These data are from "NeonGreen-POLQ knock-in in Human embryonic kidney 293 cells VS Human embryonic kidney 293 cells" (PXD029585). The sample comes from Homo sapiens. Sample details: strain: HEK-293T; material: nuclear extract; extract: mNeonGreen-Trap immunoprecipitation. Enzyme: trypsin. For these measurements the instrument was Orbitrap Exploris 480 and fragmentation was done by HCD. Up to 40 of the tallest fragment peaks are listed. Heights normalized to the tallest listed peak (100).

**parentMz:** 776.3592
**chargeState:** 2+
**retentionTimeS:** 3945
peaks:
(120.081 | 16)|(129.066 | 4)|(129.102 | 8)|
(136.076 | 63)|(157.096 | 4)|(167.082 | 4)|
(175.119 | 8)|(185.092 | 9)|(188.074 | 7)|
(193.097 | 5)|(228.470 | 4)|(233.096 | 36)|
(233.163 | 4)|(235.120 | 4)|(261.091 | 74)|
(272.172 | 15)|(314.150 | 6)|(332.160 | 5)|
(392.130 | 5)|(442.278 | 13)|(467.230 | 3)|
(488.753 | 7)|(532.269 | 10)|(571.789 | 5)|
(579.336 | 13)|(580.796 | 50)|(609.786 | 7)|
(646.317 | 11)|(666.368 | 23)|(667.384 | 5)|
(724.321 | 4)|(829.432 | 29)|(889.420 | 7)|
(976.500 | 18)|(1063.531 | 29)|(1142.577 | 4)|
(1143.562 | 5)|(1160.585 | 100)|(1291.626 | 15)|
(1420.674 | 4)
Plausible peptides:
  MEMPSFYSHGLPR	secure
Elemental formula: C69H102N18O19S2; Monoisotopic mass: 1550.7010 Da; Error: +1.8 ppm; Explained intensity: 90%; Cleavages seen: 11 of 12; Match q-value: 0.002; Residues whose order the peaks leave open: G10-L11
Fragment matches: y10 (1160.585); b2 (261.091); Imm-Y (136.076); y10(2+) (580.796); a2 (233.096); y7 (829.432); y9 (1063.531); y6 (666.368); y8 (976.500); Imm-F (120.081); y11 (1291.626); y2 (272.172); y4 (442.278); y5 (579.336); y11(2+) (646.317); y9(2+) (532.269); int(PS) (185.092); y1 (175.119); y8(2+) (488.753); int(PSF-H2O) (314.150); int(PSF) (332.160); b3 (392.130); y10-NH3 (1143.562); y10-H2O(2+) (571.789); y12 (1420.674); int(PS-CO) (157.096); y10-H2O (1142.577); int(PS-H2O) (167.082)